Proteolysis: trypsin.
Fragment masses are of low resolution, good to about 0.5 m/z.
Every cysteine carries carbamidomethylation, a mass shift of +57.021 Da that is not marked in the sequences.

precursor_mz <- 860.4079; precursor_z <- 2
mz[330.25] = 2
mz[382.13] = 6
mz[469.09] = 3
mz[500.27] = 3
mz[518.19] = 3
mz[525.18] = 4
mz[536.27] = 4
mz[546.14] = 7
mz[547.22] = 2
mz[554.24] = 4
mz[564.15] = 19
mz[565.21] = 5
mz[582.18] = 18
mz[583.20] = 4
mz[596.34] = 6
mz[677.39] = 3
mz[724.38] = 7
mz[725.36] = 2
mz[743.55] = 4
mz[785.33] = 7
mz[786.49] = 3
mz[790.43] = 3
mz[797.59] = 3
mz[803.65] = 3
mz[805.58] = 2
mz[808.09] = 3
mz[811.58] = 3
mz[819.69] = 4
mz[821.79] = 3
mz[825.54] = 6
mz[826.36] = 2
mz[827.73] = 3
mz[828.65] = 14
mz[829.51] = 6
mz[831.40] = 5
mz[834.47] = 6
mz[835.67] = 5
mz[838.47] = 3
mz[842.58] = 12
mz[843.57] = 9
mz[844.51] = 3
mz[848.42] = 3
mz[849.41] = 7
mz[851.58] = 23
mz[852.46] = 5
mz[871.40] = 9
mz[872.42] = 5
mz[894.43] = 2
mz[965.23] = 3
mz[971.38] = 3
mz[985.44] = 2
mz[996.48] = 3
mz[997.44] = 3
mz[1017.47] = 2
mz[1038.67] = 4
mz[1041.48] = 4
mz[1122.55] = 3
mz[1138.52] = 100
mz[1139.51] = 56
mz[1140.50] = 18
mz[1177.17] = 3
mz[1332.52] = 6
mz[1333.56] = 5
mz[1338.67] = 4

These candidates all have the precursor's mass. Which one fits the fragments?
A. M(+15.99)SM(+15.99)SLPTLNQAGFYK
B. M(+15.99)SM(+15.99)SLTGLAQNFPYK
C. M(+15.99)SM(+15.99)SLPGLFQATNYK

Which one? C, M(+15.99)SM(+15.99)SLPGLFQATNYK. Count of matched b and y ions: 9 for A, 8 for B and 14 for C.

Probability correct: 99%
Fragment matches: b3 382.13; b4 469.09; y4 525.18; a5 554.24; b5-H2O 564.15; b5-H2O iso1 565.21; b5 582.18; b5 iso1 583.20; y5 596.34; y6 724.38; y6 iso1 725.36; b8-H2O 831.40; b8 849.41; prec-H2O++ 851.58; y7 871.40; y7 iso1 872.42; b9 996.48; b9 iso1 997.44; y9 1041.48; y10 1138.52; y10 iso1 1139.51; y12 1338.67